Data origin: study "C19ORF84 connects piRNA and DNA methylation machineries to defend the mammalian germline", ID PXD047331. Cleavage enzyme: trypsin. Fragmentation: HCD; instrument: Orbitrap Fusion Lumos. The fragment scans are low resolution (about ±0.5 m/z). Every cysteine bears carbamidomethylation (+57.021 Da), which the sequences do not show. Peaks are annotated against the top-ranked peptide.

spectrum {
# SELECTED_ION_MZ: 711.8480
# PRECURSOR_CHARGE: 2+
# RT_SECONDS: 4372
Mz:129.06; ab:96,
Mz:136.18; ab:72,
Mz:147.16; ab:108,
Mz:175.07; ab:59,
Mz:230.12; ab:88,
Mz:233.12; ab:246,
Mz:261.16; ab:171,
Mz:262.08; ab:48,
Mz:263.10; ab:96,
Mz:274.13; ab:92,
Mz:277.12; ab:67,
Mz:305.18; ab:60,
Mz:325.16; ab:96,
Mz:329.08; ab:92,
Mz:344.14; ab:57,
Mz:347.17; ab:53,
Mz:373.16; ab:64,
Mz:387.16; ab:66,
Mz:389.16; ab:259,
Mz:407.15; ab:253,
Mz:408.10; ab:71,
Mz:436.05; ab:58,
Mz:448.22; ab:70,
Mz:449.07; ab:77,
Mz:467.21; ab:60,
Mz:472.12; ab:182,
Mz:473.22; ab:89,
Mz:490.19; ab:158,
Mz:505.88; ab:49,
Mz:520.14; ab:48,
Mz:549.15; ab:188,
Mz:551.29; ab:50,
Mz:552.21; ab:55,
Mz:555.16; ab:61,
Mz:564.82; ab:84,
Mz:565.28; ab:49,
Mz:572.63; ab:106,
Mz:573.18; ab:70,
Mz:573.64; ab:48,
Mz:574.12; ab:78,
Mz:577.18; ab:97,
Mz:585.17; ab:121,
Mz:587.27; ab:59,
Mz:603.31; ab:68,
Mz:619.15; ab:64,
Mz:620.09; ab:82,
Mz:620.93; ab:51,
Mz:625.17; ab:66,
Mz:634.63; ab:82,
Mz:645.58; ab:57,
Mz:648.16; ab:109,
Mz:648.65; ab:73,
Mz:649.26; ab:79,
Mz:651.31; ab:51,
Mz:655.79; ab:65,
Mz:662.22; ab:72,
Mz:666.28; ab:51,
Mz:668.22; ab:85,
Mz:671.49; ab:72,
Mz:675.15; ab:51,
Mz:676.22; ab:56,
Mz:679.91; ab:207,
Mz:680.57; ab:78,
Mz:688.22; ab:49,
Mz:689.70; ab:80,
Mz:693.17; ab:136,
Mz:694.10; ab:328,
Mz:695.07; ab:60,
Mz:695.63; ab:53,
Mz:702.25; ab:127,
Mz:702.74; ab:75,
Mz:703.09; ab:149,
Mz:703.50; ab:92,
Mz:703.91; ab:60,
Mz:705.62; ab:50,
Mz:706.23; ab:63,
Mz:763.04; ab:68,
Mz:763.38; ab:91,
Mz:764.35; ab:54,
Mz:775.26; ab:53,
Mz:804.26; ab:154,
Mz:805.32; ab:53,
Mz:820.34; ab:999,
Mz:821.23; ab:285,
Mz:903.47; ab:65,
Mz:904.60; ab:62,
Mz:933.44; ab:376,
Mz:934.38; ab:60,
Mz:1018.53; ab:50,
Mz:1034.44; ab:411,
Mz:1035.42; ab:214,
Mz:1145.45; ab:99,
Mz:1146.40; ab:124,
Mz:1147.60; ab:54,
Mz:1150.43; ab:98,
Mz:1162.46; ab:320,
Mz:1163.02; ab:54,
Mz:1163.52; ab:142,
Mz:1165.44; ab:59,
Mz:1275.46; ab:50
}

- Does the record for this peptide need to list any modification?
  Yes. The peptide carries the following: oxidation on M1.

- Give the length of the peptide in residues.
  A total of 13 residues.

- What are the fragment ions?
  y1 +R (175.07), y2 +S (262.08), y4 +SV (448.22), y5 +E (577.18), y6 +E (706.23), y7 +G (763.38), y8 +G (820.34), y9 +L (933.44), y9(2+) (467.21), y10 +T (1034.44), y11 +Q (1162.46), b2 +M[Oxidation]L (261.16), b3 +Q (389.16), b4 +T (490.19), b5 +L (603.31), y3-NH3 (344.14), y6-H2O (688.22), y11-NH3 (1145.45), b4-H2O (472.12), a2 (233.12), prec-H2O(2+) (703.09), y7 isotope (764.35), y8 isotope (821.23), y9 isotope (934.38), y10 isotope (1035.42)

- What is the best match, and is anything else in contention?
  #1 M[Oxidation]LQTLGGEESVSR | 0.99

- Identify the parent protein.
  General transcription factor 3C polypeptide 5 (Gtf3c5, Q8R2T8), residues 39 to 51.

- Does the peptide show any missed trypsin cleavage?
  Zero missed sites.

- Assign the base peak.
  The ion at m/z 820.34 is y8, corresponding to the last 8 residues (GGEESVSR), charge 1+.

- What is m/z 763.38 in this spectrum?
  You are looking at y7 at m/z 763.38, which corresponds to the last 7 residues (GEESVSR), charge 1+.